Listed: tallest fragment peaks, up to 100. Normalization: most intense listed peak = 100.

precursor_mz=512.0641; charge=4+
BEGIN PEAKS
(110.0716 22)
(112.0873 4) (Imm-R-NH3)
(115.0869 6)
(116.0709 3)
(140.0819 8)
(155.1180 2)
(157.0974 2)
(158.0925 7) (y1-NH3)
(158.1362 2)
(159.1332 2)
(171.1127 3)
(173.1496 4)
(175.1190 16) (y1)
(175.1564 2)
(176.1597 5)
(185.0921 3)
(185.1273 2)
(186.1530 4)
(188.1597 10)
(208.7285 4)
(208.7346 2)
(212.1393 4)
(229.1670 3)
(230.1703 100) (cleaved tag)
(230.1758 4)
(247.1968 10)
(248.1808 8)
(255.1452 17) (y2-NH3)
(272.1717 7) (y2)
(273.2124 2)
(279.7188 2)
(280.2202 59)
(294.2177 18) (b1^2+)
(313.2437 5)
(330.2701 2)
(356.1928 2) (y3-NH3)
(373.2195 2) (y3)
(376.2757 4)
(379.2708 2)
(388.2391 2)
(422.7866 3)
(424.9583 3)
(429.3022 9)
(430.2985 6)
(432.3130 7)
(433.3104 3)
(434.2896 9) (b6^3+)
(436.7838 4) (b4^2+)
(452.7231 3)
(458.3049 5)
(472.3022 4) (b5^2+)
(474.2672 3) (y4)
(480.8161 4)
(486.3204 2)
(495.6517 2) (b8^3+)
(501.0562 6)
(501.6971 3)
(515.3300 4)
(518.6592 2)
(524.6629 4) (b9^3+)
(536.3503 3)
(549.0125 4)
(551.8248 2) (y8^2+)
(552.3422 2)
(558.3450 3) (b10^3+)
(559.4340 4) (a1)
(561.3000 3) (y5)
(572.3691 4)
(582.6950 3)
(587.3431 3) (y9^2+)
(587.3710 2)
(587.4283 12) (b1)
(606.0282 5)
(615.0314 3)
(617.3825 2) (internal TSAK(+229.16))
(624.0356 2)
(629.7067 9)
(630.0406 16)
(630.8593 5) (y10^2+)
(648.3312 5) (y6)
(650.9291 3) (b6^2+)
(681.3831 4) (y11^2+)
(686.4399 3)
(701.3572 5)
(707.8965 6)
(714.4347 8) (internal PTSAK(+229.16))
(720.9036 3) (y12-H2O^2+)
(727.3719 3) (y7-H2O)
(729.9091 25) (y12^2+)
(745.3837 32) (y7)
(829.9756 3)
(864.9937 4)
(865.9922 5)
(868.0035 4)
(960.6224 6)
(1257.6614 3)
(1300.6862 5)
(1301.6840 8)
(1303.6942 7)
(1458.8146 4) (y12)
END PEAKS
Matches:
- (+229.16)-K(+229.16)PTSAK(+229.16)PSSTTPR 0.99
Modified residues: a TMT 6/10/11-plex tag on the N-terminus, a TMT 6/10/11-plex tag on K1 and a TMT 6/10/11-plex tag on K6
Chemical formula: C81[13C]12H160N21[15N]3O26
Mass error: +1.2 ppm
Intensity explained: 46%
Cleavages seen: 12 of 12
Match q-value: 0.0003
From protein: Microtubule-associated protein 4 (MAP4, P27816)
Location: 907-919
Observed mass: 2044.227 Da

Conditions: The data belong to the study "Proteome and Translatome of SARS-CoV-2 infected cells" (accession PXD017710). The sample under study is from Homo sapiens. The sample: run type: fraction series; material: cells; fraction: 8. Peptides were generated by digestion with trypsin. The measurements used Q Exactive HF as the mass spectrometer and HCD for fragmentation.